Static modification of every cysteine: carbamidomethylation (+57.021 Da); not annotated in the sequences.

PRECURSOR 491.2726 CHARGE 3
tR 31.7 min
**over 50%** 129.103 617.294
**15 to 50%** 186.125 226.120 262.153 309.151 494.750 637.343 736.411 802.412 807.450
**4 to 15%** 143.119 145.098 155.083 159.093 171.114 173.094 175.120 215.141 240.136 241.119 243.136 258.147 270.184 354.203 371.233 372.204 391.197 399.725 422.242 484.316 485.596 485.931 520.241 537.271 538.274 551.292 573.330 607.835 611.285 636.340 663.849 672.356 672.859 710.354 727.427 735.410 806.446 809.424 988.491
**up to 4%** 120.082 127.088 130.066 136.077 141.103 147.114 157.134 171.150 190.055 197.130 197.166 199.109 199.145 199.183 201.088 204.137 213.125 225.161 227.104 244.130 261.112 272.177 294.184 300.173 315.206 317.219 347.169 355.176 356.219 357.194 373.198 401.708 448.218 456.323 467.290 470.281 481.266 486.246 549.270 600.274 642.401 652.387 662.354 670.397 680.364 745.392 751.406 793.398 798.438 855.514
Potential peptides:
1. KELLWGKPEESR, very high
Molecular formula: C66H106N18O20
Monoisotopic mass: 1470.7831 Da
Error: +8.7 ppm
Matched intensity: 54%
Cleavages seen: 11 of 11
Protein match: Thyroid peroxidase (TPO, P07202)
Residues: 27-38
Measured neutral mass: 1470.796 Da
Residues whose order the peaks leave open: none
Explained peaks:
159.093 → immonium W
175.120 → y1
186.125 → internal GK
199.109 → internal PE-CO
215.141 → internal EL-CO
227.104 → internal PE
240.136 → b2-H2O
241.119 → b2-NH3
243.136 → internal EL
258.147 → b2
262.153 → y2
272.177 → internal LW-CO
300.173 → internal LW
309.151 → y5 2+
354.203 → b3-NH3
356.219 → internal ELL
357.194 → internal LWG
371.233 → b3
372.204 → internal WGK
373.198 → y6 2+
391.197 → y3
401.708 → y7 2+
456.323 → a4
467.290 → b4-NH3
470.281 → internal LLWG
484.316 → b4
485.596 → precursor-NH3 3+
485.931 → precursor-NH3 3+ isotope
494.750 → y8 2+
520.241 → y4
551.292 → y9 2+
607.835 → y10 2+
617.294 → y5
642.401 → a5
652.387 → b5-H2O
663.849 → y11-NH3 2+
670.397 → b5
672.356 → y11 2+
672.859 → y11 2+ isotope
745.392 → y6
802.412 → y7
855.514 → b7
988.491 → y8

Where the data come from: Sample origin: Homo sapiens. Precursor fragmentation: HCD.